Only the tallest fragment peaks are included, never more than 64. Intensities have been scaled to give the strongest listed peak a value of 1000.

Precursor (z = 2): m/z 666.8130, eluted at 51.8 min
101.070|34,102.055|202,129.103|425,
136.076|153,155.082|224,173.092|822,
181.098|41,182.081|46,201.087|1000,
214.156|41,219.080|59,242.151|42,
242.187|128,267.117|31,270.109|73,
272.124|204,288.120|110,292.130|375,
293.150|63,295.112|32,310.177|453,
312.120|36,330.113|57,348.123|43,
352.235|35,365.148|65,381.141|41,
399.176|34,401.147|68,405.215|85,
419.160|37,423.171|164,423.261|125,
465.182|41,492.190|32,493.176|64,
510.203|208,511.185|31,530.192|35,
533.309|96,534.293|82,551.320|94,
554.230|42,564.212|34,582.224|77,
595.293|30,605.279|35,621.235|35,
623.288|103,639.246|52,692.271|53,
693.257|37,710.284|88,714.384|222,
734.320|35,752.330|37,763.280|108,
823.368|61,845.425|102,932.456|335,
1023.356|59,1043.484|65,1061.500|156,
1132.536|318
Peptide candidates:
1. AEAESMYQIKY, probability 0.99
Explained intensity: 75%
Bond coverage: 9 of 10
Measured neutral mass: 1331.611 Da
Residues the ladder does not order: A1-E2
Interpreted peaks: 201.087 (b2), 173.092 (a2), 310.177 (y2), 292.130 (internal YQ), 932.456 (y7), 1132.536 (y9), 714.384 (y5), 510.203 (internal SMYQ), 272.124 (b3), 102.055 (imm(E)), 423.171 (internal MYQ), 1061.500 (y8), 136.076 (imm(Y)), 242.187 (internal IK), 423.261 (y3), 288.120 (internal AES), 845.425 (y6), 533.309 (y4-H2O), 551.320 (y4), 405.215 (internal YQI), 534.293 (y4-NH3), 270.109 (internal AES-H2O), 1043.484 (y8-H2O), 293.150 (y2-NH3), 219.080 (internal SM), 330.113 (internal ESM-H2O), 182.081 (y1), 348.123 (internal ESM), 242.151 (internal QI), 214.156 (internal QI-CO), 419.160 (internal AESM), 101.070 (imm(Q)), 295.112 (internal MY), 511.185 (internal ESMY), 267.117 (internal MY-CO)

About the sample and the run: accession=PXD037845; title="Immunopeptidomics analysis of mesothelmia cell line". The sample was sourced from Homo sapiens. These are peptides measured without any protease digest. Tandem mass spectra were obtained on Orbitrap Fusion.